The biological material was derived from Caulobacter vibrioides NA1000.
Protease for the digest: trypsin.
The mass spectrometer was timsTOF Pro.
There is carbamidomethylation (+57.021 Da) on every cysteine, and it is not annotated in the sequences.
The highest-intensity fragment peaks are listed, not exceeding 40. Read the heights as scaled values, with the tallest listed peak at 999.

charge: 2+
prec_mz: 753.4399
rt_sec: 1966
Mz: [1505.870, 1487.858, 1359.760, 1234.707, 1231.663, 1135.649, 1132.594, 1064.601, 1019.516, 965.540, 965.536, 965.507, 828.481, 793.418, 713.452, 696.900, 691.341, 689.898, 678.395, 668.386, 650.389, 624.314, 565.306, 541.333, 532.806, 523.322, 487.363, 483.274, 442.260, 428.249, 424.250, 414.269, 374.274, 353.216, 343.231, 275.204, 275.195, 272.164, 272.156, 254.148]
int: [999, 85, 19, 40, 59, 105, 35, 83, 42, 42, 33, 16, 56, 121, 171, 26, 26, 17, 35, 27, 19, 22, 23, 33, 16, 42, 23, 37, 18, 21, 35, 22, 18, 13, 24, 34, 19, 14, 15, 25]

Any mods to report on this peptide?
No reportable modification.

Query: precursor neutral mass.
Neutral mass = 2 × (m/z − 1.00728) = 1504.865 Da.

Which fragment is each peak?
parent	1505.870
y(6)	713.452
b(8)	793.418
y(10)	1135.649
y(9)	1064.601
b(12)	1231.663
y(7)	828.481
b(6)-H2O	523.322
b(10)	1019.516
y(8)	965.540
y(11)	1234.707
y(8)²⁺	483.274
b(11)	1132.594
b(5)-H2O	424.250
b(7)	678.395
y(2)	275.204
b(6)	541.333
y(12)²⁺	668.386
y(13)²⁺	696.900
b(3)-H2O	254.148
y(4)	487.363
a(5)	414.269
b(13)	1359.760
b(5)	442.260
y(3)	374.274
y(9)²⁺	532.806
b(3)	272.164
b(4)-H2O	353.216

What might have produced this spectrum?
  LGTVAVHDPELVKK: almost certain

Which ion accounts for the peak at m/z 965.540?
The ion y(8) gives the peak at m/z 965.540; it corresponds to the last 8 residues (HDPELVKK), charge 1+.

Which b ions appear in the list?
b3, b5, b6, b7, b8, b10, b11, b12 and b13.

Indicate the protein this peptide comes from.
1-(5-phosphoribosyl)-5-[(5-phosphoribosylamino)methylideneamino] imidazole-4-carboxamide isomerase (hisA, Q9A230), residues 102 to 115.

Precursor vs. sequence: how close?
By calculation the m/z is 753.4379, which means an error of +2.6 ppm.